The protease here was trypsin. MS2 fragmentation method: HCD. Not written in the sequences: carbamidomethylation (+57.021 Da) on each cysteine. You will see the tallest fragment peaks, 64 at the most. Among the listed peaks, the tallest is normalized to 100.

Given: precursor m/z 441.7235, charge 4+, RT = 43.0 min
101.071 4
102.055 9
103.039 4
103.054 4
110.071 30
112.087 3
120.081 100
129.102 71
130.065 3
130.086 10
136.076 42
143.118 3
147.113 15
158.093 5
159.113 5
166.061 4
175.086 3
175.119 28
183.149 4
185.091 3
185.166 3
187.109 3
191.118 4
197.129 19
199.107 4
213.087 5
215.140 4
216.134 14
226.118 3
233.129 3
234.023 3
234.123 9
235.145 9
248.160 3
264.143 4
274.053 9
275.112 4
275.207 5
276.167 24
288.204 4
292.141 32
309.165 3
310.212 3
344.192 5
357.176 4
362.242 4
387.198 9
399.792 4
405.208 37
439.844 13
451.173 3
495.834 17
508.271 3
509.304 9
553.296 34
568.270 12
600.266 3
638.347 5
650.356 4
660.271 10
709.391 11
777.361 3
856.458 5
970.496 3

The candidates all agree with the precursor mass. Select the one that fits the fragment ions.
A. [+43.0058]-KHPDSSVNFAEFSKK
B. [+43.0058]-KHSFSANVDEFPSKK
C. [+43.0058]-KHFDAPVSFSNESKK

Choice A ([+43.0058]-KHPDSSVNFAEFSKK). The counts of b and y ions that match are 10 for A, 4 for B and 4 for C.

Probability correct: 98%
Peak assignments: {"immonium F": 120.081, "y1-18": 129.102, "b3^3": 136.076, "b2-17": 292.141, "immonium H": 110.071, "y1": 147.113, "y6": 709.391, "y1-17": 130.086, "immonium E": 102.055, "y4": 509.304, "y2": 275.207, "y5": 638.347, "y7": 856.458, "y3": 362.242, "b2": 309.165, "b7-17": 777.361, "y8": 970.496}